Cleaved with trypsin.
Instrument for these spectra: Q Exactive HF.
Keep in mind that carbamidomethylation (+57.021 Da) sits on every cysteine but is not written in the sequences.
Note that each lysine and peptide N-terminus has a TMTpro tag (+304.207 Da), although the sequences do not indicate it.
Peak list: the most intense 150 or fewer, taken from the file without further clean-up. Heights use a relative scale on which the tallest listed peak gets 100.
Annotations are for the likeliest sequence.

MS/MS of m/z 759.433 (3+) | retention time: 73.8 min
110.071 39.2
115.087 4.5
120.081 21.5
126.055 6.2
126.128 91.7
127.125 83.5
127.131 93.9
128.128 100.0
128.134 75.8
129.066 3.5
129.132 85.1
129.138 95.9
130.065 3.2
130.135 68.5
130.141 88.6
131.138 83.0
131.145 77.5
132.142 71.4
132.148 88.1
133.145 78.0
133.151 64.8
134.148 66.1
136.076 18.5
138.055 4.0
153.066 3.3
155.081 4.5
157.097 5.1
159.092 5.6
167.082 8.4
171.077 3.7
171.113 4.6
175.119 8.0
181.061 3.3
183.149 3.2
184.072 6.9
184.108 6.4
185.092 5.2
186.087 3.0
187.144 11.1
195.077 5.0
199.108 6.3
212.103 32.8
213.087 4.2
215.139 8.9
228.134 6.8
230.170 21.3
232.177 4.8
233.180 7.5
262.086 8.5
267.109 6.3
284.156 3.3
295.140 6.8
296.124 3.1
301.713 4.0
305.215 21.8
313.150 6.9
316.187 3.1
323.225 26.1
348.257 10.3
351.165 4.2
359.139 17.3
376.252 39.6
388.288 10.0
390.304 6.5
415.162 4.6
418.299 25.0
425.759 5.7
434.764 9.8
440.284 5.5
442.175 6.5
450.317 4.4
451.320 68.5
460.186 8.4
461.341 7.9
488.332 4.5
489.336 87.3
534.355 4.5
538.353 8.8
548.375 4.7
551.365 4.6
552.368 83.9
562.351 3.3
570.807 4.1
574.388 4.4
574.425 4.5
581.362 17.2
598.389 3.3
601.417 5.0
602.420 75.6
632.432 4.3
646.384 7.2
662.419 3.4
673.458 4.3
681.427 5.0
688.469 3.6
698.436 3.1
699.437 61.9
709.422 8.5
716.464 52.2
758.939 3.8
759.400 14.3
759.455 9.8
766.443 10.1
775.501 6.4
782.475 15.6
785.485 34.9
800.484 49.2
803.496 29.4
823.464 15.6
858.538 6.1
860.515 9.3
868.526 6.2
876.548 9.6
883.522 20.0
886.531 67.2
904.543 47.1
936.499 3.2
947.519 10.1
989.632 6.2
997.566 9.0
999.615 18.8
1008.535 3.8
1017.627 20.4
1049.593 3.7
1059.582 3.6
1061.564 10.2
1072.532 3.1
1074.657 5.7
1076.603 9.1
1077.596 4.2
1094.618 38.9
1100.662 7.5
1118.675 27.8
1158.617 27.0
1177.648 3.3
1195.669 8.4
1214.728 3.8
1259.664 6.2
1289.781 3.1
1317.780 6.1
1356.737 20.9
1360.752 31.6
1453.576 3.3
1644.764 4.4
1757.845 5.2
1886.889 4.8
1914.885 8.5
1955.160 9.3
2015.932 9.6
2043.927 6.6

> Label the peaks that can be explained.
451.320 (y1 +K); 552.368 (y2 +T); 699.437 (y3 +F); 800.484 (y4 +T); 947.519 (y5 +M[+15.9949]); 1061.564 (y6 +N); 1158.617 (y7 +P); 1259.664 (y8 +T); 376.252 (b1 +A); 489.336 (b2 +I); 602.420 (b3 +I); 716.464 (b4 +N); 803.496 (b5 +S); 904.543 (b6 +T); 1017.627 (b7 +I); 1118.675 (b8 +T); 534.355 (y2-H2O); 681.427 (y3-H2O); 782.475 (y4-H2O); 883.522 (y5-CH4SO); 997.566 (y6-CH4SO); 1094.618 (y7-CH4SO); 570.807 (y7-H2O++); 1195.669 (y8-CH4SO); 785.485 (b5-H2O); 886.531 (b6-H2O); 999.615 (b7-H2O); 1100.662 (b8-H2O); 348.257 (a1); 461.341 (a2); 574.425 (a3); 688.469 (a4); 775.501 (a5); 876.548 (a6); 989.632 (a7); 171.113 (internal TP-CO); 184.108 (internal PN-CO); 187.144 (internal TI-CO); 199.108 (internal TP); 212.103 (internal PN); 215.139 (internal TI); 228.134 (internal IN); 262.086 (internal NM[+15.9949]); 295.140 (internal TPN-H2O); 313.150 (internal TPN); 316.187 (internal TIT); 359.139 (internal PNM[+15.9949]); 460.186 (internal TPNM[+15.9949]); 120.081 (imm(F)); 305.215 (cleaved tag); 126.128 (reporter ion); 127.125 (reporter ion); 127.131 (reporter ion); 128.128 (reporter ion); 128.134 (reporter ion); 129.132 (reporter ion); 129.138 (reporter ion); 130.135 (reporter ion); 130.141 (reporter ion); 131.138 (reporter ion); 131.145 (reporter ion); 132.142 (reporter ion); 132.148 (reporter ion); 133.145 (reporter ion); 133.151 (reporter ion); 134.148 (reporter ion)

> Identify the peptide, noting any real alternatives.
AIINSTITPNM[+15.9949]TFTK (prob. 99%)

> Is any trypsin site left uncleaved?
No site was missed.

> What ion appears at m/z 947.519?
The signal at m/z 947.519 corresponds to y5, namely the last 5 residues (MTFTK), charge 1+.